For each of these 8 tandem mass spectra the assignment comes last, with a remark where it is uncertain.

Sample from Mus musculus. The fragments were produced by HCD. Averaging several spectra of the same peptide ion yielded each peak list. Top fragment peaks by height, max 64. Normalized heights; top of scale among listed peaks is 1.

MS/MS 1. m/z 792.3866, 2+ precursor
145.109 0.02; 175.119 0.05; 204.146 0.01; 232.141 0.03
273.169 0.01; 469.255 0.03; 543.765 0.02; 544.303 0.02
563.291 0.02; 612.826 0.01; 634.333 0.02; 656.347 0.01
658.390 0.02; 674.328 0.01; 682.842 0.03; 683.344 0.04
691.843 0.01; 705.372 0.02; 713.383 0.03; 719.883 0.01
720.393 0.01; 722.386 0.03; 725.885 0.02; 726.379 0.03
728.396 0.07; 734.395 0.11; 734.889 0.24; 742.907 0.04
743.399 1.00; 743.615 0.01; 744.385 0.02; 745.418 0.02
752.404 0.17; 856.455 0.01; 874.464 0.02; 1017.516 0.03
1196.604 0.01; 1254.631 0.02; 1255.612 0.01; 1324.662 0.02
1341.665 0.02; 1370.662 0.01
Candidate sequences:
* [iTRAQ4plex]-QGS[Phospho]GRESPSLVSR: fairly high
Assigned peaks: y1 (175.119), y6 (658.390), y7 (745.418), y8 (874.464), y10++ (544.303), b1 (273.169), y7-NH3 (728.396), y8-H2O (856.455), b10-H3PO4++ (563.291), b11-H3PO4++ (612.826), b12-H3PO4++ (656.347), precursor-H3PO4++ (743.399), tag ion (145.109)

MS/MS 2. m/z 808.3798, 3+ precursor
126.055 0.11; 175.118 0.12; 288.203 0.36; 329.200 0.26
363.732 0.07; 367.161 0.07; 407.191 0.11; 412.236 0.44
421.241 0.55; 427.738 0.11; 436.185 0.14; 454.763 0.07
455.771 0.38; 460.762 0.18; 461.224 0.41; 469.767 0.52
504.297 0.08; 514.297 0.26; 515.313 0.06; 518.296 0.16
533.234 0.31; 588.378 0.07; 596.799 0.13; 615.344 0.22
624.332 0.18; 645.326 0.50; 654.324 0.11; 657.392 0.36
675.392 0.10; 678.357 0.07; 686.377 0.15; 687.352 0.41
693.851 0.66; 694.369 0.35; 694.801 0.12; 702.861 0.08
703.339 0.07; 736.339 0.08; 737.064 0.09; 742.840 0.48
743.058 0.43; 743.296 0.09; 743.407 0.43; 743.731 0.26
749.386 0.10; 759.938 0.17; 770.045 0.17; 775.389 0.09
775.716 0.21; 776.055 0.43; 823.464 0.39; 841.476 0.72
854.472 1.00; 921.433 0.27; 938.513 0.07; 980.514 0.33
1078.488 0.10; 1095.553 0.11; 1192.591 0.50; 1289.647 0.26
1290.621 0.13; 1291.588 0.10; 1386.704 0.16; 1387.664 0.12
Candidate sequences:
* [iTRAQ4plex]-GNK[iTRAQ4plex]S[Phospho]PSPPPDGS[Phospho]PAATPEIR: fairly high
* [iTRAQ4plex]-GNK[iTRAQ4plex]SPS[Phospho]PPPDGS[Phospho]PAATPEIR: very low
Assigned peaks for the first candidate: y1 (175.118), y2 (288.203), y4 (514.297), y5 (615.344), y6 (686.377), y8 (854.472), y8++ (427.738), y10 (1078.488), y14++ (742.840), y10-H3PO4 (980.514), y12-H3PO4 (1192.591), y12-H3PO4++ (596.799), y13-H3PO4 (1289.647), y13-H3PO4++ (645.326), y14-H3PO4 (1386.704), y14-H3PO4++ (693.851), b4-H3PO4 (657.392), b4-H3PO4++ (329.200), b6-H3PO4 (841.476), b6-H2O (921.433), b6-H3PO4++ (421.241), b6-H2O++ (461.224), b7-H3PO4++ (469.767), b8-H3PO4++ (518.296), b10-H3PO4++ (624.332), b12-H3PO4++ (736.339), precursor-H3PO4+++ (775.716), internal-PPDG (367.161), internal-PPPD (407.191), precursor-H3PO4+++ 13C (776.055)

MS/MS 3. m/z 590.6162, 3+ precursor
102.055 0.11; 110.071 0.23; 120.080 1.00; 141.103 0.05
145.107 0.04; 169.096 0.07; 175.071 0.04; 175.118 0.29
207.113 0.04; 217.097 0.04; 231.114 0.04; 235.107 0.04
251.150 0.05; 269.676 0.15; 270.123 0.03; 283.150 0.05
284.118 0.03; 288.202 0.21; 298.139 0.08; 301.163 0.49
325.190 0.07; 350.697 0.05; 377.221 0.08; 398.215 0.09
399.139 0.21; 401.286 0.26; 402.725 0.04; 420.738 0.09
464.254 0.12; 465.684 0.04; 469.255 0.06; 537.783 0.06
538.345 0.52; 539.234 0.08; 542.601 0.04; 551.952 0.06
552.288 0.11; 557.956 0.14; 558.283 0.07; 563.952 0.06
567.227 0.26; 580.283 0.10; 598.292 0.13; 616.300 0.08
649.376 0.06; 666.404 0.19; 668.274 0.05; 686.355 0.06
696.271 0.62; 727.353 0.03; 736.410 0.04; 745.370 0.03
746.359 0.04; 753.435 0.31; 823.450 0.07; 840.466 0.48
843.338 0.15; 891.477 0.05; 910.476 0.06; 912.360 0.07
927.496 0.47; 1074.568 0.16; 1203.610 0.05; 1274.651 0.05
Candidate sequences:
* [iTRAQ4plex]-SS[Phospho]PAEFSSSQHLLR: medium
* [iTRAQ4plex]-S[Phospho]SPAEFSSSQHLLR: very low
Assigned peaks for the first candidate: y1 (175.118), y2 (288.202), y3 (401.286), y4 (538.345), y4++ (269.676), y5 (666.404), y6 (753.435), y6++ (377.221), y7 (840.466), y7++ (420.738), y8 (927.496), y8++ (464.254), y9 (1074.568), y9++ (537.783), y10 (1203.610), y11 (1274.651), y12++ (686.355), b2 (399.139), b4 (567.227), b5 (696.271), b6 (843.338), y5-NH3 (649.376), y5-NH3++ (325.190), y6-NH3 (736.410), y8-NH3 (910.476), b2-H3PO4 (301.163), b3-H3PO4 (398.215), b4-H3PO4 (469.255), b5-H3PO4 (598.292), b7-H2O (912.360), a4 (539.234), a5 (668.274), precursor-H3PO4+++ (557.956), internal-PA-CO (141.103), internal-PA (169.096), internal-SS (175.071), internal-FS-CO (207.113), internal-FS-H2O (217.097), internal-FS (235.107), internal-HL (251.150), internal-PAE (298.139), imm E (102.055), imm H (110.071), imm F (120.080), tag ion (145.107), precursor-H3PO4+++ 13C (558.283)

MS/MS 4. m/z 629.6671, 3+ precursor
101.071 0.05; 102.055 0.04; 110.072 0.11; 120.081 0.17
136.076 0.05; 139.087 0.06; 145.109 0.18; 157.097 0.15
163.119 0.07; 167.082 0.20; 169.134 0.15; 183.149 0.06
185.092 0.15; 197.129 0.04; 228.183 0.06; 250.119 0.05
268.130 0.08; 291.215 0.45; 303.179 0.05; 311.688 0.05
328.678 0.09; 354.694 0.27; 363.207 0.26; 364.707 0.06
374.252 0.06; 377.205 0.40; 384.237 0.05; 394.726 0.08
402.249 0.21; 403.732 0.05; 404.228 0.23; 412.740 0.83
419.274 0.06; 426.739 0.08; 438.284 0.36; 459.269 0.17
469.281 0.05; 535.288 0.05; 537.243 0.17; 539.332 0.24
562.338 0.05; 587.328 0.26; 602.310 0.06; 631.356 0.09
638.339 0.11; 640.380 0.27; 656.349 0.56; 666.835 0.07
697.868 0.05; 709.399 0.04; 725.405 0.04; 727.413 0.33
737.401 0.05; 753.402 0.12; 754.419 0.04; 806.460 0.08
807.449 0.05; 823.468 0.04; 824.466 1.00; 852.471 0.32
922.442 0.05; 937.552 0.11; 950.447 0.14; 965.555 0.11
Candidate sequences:
* [iTRAQ4plex]-ASVGQS[Phospho]PVLPSTTFK[iTRAQ4plex]: high
Assigned peaks: y1 (291.215), y2 (438.284), y3 (539.332), y4 (640.380), y5 (727.413), y6 (824.466), y6++ (412.740), y7 (937.552), y7++ (469.281), b2 (303.179), b3 (402.249), b4 (459.269), b5 (587.328), b8 (950.447), y4-H2O++ (311.688), y5-H2O (709.399), y6-H2O (806.460), y6-H2O++ (403.732), b3-H2O (384.237), b6-H3PO4 (656.349), b7-H3PO4 (753.402), b8-H3PO4 (852.471), b9-H3PO4 (965.555), a3 (374.252), a8 (922.442), internal-VG (157.097), internal-PS-H2O (167.082), internal-PV-CO (169.134), internal-PS (185.092), internal-PV (197.129), imm Q (101.071), imm F (120.081), tag ion (145.109)

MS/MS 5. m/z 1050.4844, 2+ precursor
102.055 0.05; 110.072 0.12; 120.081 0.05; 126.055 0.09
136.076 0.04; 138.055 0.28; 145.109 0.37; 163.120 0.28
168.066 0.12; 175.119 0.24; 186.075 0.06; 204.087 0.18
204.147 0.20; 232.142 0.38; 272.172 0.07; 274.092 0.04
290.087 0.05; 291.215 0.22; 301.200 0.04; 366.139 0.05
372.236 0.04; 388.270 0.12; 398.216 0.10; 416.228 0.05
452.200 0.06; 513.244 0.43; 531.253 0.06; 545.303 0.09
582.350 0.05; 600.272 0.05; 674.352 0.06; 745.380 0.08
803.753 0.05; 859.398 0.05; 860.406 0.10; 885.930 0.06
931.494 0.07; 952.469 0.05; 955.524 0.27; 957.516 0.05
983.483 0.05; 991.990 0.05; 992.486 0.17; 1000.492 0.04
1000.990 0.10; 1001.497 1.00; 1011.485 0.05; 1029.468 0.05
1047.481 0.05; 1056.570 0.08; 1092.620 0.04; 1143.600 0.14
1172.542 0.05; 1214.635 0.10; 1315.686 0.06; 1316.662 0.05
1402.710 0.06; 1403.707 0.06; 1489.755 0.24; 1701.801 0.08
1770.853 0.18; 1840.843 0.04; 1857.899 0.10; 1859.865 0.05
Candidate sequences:
* [iTRAQ4plex]-SPSDS[Phospho]STASTPIAEQIER: medium
* [iTRAQ4plex]-SPS[Phospho]DSSTASTPIAEQIER: very low
Assigned peaks for the first candidate: y1 (175.119), y4 (545.303), y5 (674.352), y6 (745.380), y8 (955.524), y9 (1056.570), y10 (1143.600), y11 (1214.635), y12 (1315.686), y13 (1402.710), b1 (232.142), b3 (416.228), b4 (531.253), y17-H3PO4 (1770.853), y17-H3PO4++ (885.930), b3-H2O (398.216), b4-H2O (513.244), b5-H3PO4 (600.272), b8-H3PO4 (859.398), b10-H3PO4 (1047.481), a1 (204.147), a2 (301.200), precursor-H3PO4++ (1001.497), imm E (102.055), tag ion (145.109), y13 13C (1403.707)

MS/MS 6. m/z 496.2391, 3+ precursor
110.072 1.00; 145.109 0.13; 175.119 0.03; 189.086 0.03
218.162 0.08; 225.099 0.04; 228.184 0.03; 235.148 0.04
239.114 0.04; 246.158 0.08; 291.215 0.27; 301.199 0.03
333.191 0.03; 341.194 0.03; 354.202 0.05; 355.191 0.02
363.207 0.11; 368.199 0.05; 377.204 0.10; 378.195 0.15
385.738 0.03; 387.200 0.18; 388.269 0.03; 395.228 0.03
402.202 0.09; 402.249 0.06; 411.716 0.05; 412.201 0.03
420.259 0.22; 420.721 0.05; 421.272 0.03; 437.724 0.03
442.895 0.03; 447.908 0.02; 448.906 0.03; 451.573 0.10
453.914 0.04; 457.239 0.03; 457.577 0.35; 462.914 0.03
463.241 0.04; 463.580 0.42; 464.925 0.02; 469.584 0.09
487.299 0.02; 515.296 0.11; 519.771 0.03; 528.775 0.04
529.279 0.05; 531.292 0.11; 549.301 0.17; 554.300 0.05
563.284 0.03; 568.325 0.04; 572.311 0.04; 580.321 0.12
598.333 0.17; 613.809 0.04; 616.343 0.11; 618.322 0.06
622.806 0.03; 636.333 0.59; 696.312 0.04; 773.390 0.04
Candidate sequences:
* [iTRAQ4plex]-TSS[Phospho]LTHSEEK[iTRAQ4plex]: fairly high
Assigned peaks: y1 (291.215), y2 (420.259), y3 (549.301), y4 (636.333), y5 (773.390), y5++ (387.200), y6++ (437.724), b1 (246.158), b2 (333.191), y2-H2O (402.249), y3-H2O (531.292), y4-H2O (618.322), y5-H2O++ (378.195), y8-H3PO4++ (528.775), b4-H3PO4 (515.296), b5-H3PO4 (616.343), b5-H2O (696.312), b6-H3PO4++ (377.204), b7-H3PO4++ (420.721), a1 (218.162), precursor-H3PO4+++ (463.580), internal-HS (225.099), internal-TH (239.114), imm H (110.072), tag ion (145.109), y8-H3PO4++ 13C (529.279)

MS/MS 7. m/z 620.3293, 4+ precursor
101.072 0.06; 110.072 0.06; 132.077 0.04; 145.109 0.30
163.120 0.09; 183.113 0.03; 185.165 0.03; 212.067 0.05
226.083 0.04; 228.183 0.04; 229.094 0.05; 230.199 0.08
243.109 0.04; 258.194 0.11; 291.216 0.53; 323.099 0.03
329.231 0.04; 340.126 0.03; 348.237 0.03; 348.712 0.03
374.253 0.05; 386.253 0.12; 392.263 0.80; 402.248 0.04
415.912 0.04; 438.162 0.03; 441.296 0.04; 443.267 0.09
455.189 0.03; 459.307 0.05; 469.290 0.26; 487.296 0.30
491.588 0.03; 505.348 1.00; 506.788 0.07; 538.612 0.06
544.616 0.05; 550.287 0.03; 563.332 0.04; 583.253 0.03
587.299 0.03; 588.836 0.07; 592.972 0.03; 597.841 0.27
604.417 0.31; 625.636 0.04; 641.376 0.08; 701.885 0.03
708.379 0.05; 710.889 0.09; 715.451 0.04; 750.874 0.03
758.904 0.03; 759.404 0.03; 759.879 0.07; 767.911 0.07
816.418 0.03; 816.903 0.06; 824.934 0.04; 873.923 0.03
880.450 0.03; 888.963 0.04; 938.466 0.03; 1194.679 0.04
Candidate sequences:
* [iTRAQ4plex]-IAGTPGTGGRLS[Phospho]PENNQVLTK[iTRAQ4plex]: high
Assigned peaks: y1 (291.216), y2 (392.263), y3 (505.348), y4 (604.417), b1 (258.194), b2 (329.231), b3 (386.253), b4 (487.296), b6 (641.376), b10++ (506.788), b11++ (563.332), b14++ (759.879), b15++ (816.903), b16++ (873.923), y2-H2O (374.253), y5-NH3 (715.451), b4-H2O (469.290), b12-H3PO4 (1194.679), b12-H3PO4++ (597.841), b14-H3PO4++ (710.889), b14-H2O++ (750.874), b15-H3PO4++ (767.911), b16-H3PO4++ (824.934), b17-H3PO4++ (888.963), a1 (230.199), a4 (459.307), internal-NN (229.094), internal-NQ (243.109), internal-PENN (455.189), internal-PENNQ (583.253), imm Q (101.072), tag ion (145.109)

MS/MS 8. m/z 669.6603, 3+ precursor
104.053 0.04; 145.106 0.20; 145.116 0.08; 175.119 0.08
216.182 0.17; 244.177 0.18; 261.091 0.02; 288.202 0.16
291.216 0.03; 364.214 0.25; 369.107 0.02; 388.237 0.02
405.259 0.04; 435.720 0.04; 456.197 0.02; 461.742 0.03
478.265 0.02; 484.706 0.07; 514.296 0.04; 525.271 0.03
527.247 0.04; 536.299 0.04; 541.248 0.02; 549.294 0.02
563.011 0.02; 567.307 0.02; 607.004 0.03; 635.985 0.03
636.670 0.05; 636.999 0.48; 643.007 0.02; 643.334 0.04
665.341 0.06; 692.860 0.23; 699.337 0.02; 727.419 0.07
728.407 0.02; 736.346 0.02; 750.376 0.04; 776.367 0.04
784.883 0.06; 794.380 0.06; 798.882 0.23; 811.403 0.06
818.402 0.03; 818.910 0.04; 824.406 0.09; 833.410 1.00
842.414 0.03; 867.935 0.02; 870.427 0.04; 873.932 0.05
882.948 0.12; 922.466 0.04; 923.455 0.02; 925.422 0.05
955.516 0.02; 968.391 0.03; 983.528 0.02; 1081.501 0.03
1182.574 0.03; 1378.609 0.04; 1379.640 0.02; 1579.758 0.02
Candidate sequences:
* [iTRAQ4plex]-VPS[Phospho]DSSLGTPDGRPELR: high
Assigned peaks: y1 (175.119), y2 (288.202), y4 (514.296), y6 (727.419), y6++ (364.214), y13++ (692.860), y14++ (750.376), b1 (244.177), y8-NH3 (922.466), y8-NH3++ (461.742), y15-H3PO4++ (784.883), y16-H3PO4++ (833.410), b4-H3PO4 (525.271), b6-H3PO4 (699.337), b11-H3PO4 (1182.574), b15-H3PO4++ (811.403), b16-H3PO4++ (867.935), a1 (216.182), precursor-H3PO4+++ (636.999), tag ion (145.106), y8-NH3 13C (923.455)